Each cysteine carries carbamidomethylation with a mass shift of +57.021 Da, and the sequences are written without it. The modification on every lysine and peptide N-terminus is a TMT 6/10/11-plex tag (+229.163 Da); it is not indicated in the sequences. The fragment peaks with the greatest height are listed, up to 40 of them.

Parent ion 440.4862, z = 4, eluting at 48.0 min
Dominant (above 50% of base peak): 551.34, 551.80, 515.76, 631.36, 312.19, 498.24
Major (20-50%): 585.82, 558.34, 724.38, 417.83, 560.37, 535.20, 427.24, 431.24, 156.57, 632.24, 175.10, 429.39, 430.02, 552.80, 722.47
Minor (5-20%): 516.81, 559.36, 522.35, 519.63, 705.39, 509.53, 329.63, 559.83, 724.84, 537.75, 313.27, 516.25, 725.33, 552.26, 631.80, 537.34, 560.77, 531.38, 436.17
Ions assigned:
ion	m/z
y2++	156.57
y1+	175.10
y2+	312.19
y5++	329.63
b5++	417.83
y3+	427.24
prec-H2O++++	436.17
y4+	498.24
b7++	515.76
b3+	531.38
b8++	551.34
b9++	631.36
b11++	724.38
Leading candidate: LTSFRPVACAN(+0.98)HR
Assignment confidence: confident
Lower-ranked matches: none found
Elemental formula: C73[13C]4H124N23[15N]O21S
Theoretical neutral mass: 1757.9198 Da
Matched intensity: 46%
Cleavages seen: 8 of 12
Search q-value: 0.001
From protein: Beta-crystallin A4 (CRYBA4, P11842)
Residues: 105-117
Protein's organism: Bos taurus
Neutral mass: 1757.916 Da
Stretches of unproven order: L1-S3, F4-R5, P6-V7

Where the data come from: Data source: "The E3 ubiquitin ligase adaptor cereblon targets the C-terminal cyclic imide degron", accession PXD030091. Organisms in this study: Homo sapiens and Bos taurus. Enzymatic digestion was performed using trypsin. Data were collected with CID fragmentation on Orbitrap Fusion Lumos. Fragment tolerance: 0.5 m/z.